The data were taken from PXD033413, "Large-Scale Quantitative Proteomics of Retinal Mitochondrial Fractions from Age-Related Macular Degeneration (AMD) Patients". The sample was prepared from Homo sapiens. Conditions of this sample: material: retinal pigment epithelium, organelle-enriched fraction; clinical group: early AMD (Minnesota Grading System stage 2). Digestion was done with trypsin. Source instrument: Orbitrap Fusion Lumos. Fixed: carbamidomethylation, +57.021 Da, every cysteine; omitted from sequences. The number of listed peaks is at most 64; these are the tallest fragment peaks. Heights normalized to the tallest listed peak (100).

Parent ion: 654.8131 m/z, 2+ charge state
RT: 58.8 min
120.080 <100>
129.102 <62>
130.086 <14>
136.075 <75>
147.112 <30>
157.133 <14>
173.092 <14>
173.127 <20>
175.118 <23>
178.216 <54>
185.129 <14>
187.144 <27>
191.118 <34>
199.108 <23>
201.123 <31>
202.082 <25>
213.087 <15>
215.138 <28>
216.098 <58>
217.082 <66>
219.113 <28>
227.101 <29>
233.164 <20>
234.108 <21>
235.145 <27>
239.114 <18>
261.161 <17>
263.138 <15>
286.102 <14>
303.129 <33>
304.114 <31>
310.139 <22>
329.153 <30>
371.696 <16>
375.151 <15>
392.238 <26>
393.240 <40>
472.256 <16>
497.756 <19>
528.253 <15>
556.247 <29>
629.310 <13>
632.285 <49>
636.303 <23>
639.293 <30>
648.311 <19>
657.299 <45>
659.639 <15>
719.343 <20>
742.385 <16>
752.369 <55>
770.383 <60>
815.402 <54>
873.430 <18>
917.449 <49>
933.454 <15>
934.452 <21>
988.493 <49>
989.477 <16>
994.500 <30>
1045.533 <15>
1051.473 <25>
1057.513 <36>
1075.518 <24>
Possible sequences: {"FAAEHTIFASNT": 0.99}
PTMs: none
Molecular formula: C59H85N15O19
Matched intensity: 50%
From protein: Hydroxyacyl-coenzyme A dehydrogenase, mitochondrial (HADH, Q16836)
Protein's organism: Homo sapiens
Neutral mass: 1307.612 Da
Specificity: one end was not made by the enzyme
Fragment ions:
| m/z | ion |
|---|---|
| 120.080 | imm. F |
| 187.144 | TI-CO internal |
| 191.118 | a2 |
| 202.082 | SN internal |
| 215.138 | TI internal |
| 216.098 | y2-H2O |
| 217.082 | y2-NH3 |
| 219.113 | b2 |
| 233.164 | IF-CO internal |
| 234.108 | y2 |
| 239.114 | HT internal |
| 261.161 | IF internal |
| 303.129 | y3-H2O |
| 304.114 | y3-NH3 |
| 329.153 | b6++ |
| 375.151 | y4-NH3 |
| 528.253 | a5 |
| 556.247 | b5 |
| 639.293 | b6-H2O |
| 657.299 | b6 |
| 742.385 | a7 |
| 752.369 | b7-H2O |
| 770.383 | b7 |
| 917.449 | b8 |
| 988.493 | b9 |
| 1057.513 | b10-H2O |
| 1075.518 | b10 |